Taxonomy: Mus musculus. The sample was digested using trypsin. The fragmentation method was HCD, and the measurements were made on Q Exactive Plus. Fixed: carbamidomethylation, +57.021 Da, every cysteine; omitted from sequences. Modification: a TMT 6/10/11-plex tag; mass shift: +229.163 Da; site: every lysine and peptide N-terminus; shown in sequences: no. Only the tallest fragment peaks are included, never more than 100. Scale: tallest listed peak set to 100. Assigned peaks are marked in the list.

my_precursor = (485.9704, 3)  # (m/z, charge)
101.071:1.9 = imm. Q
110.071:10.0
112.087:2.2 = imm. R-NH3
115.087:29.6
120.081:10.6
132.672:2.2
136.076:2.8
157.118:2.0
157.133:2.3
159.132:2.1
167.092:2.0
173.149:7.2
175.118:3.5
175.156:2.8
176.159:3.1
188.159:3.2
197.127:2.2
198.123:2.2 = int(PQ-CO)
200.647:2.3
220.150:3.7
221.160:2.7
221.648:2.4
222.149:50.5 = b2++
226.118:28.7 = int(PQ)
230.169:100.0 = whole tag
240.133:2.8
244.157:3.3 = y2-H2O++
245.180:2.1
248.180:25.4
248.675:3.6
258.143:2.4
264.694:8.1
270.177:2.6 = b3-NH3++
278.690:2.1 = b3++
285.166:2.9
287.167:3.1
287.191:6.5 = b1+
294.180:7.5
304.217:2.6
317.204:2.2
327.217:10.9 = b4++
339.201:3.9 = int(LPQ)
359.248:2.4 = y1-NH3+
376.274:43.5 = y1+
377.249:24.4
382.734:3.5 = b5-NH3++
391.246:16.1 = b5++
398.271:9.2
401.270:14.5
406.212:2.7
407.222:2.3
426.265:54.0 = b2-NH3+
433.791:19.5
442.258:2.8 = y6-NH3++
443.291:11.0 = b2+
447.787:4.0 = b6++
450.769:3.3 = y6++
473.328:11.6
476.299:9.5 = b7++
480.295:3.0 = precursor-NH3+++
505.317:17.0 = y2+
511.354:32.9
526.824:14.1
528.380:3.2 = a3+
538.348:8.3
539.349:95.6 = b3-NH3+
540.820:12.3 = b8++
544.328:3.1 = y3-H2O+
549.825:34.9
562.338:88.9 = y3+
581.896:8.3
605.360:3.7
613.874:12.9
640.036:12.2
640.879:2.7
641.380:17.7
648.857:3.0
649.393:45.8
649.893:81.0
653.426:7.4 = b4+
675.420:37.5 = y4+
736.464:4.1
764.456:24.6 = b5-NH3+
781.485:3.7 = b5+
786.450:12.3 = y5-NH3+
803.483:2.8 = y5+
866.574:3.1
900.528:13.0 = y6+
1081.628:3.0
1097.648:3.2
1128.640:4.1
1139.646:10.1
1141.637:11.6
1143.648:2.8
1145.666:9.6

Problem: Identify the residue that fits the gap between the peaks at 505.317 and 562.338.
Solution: The gap amounts to 57.021; the matching residue is glycine (G) at residue mass 57.021.

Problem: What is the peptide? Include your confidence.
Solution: GRLPQLGEK
Probability: 0.99

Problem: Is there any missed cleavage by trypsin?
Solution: Uncut after R2; total 1.

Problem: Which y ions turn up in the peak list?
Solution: y1, y2, y3, y4, y5 and y6.